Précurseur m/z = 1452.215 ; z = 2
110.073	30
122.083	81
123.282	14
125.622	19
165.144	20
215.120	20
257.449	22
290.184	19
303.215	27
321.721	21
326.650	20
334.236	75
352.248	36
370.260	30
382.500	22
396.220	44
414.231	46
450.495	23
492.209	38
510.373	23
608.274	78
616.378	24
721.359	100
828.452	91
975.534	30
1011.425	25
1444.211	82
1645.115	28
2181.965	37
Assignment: NIEHNITITDEELQMFFPDVVDRK (confidence 0.90)
PTMs: none; Formula: C128H199N33O42S; Explained intensity: 34%; Backbone bonds with an ion: 6 of 23; Protein match: KOW domain-containing protein (GSPATT00023145001, A0E3V5); Residues: 283-306; Organism: Paramecium tetraurelia; Measured neutral mass: 2902.415 Da; Order taken from the database: N1-N5, T7-F16, P18-D19, V20-D22, R23-K24
Labelled peaks: 303.215 is y(2) +RK | 616.378 is y(5) +VVD | 828.452 is y(7) +PD | 975.534 is y(8) +F | 608.274 is b(5) | 721.359 is b(6) +I | 110.073 is immonium H

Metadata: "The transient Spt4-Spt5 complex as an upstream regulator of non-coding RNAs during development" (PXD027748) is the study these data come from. Taxon: Paramecium tetraurelia. Anti-FLAG M2 agarose immunoprecipitation from whole-cell lysates, glycine or 3xFLAG peptide elution; TCEP reduction, MMTS blocking, trypsin digestion; nanoACQUITY RP-18 nano-LC, 160 min ACN gradient, Q Exactive data-dependent MS/MS. The sample: material: whole-cell extract; time: beginning of sexual cycle (meiosis); medium: WGP medium, then starved; extract: anti-FLAG immunoprecipitate. Peptides were produced with trypsin as the protease. Run on Q Exactive.